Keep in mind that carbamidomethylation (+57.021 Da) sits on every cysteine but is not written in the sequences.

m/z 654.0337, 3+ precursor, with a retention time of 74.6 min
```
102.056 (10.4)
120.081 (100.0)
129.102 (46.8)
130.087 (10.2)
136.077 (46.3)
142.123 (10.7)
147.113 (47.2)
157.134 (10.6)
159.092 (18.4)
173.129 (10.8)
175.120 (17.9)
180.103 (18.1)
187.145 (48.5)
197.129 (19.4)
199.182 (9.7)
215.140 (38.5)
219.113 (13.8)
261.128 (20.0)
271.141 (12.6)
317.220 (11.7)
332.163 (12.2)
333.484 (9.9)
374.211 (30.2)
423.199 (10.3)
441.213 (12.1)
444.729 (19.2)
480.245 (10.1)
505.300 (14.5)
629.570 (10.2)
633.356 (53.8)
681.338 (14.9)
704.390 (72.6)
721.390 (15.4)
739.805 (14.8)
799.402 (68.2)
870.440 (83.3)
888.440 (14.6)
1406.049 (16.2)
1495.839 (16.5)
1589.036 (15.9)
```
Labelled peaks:
| m/z | ion |
|---|---|
| 147.11 | y_1 |
| 317.22 | y_3 |
| 505.30 | y_5 |
| 633.36 | y_7 |
| 704.39 | y_8 |
| 261.13 | b_2 |
| 374.21 | b_3 |
| 888.44 | b_8 |
| 129.10 | y_1-H2O |
| 130.09 | y_1-NH3 |
| 197.13 | b_2-CH4SO |
| 799.40 | b_7-H2O |
| 870.44 | b_8-H2O |
Candidate sequences:
1) IM(ox)LLNDTAAALLAGASTAVK (90%)
Modified residues: oxidation on M2
Chemical formula: C85H150N22O28S
Error: +4.2 ppm
Explained intensity: 48%
Protein: Hexokinase (FUT82_04650, A0A0B7GQK8)

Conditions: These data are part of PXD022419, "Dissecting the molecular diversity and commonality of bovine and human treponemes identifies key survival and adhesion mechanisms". Recorded for this sample: material: cell pellet. Digested with trypsin. Acquisition instrument: Q Exactive.